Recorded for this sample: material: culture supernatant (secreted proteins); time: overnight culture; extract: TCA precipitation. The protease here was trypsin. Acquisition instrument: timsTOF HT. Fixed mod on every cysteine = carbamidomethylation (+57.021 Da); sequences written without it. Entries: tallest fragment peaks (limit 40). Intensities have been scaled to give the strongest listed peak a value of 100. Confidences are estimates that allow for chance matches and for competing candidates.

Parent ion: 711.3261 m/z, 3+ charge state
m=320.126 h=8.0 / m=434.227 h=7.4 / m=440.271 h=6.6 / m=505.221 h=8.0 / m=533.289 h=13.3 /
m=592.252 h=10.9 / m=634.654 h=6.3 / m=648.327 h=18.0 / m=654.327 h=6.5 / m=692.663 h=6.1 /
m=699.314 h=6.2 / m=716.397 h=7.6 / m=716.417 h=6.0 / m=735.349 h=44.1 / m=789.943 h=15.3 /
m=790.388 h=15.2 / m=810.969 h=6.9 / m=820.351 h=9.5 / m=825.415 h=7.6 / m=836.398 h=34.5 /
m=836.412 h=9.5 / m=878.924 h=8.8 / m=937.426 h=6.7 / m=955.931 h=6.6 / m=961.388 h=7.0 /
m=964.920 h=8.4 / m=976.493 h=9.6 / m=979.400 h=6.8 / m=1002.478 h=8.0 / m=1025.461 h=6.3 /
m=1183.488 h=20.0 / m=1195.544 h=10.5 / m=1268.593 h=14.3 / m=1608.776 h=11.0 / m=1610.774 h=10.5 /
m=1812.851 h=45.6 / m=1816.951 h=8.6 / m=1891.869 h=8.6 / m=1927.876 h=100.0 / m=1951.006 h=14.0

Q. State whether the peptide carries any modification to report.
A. None.

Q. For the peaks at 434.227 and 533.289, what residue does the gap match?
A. For a gap of 99.062, the match is valine (V), with residue mass 99.068.

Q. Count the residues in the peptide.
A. 19 residues.

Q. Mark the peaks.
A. y4 (434.227), y5 (533.289), y6 (648.327), y7 (735.349), y8 (836.398), y11 (1195.544), y14 (1608.776), y16 (1812.851), y17 (1927.876), b3 (320.126), b8 (937.426), b10 (1183.488), b10^2+ (592.252), b12^2+ (699.314), y17-NH3^2+ (955.931), internal GFYH (505.221)

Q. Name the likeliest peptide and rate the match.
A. GFDGFYHLMDLTSDVSEAK (confidence 99%)

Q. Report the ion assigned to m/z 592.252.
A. m/z 592.252 represents b10^2+, namely the first 10 residues (GFDGFYHLMD), charge 2+.

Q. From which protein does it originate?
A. Peptidase T (pepT, A0A3M7TBY1), residues 269 to 287.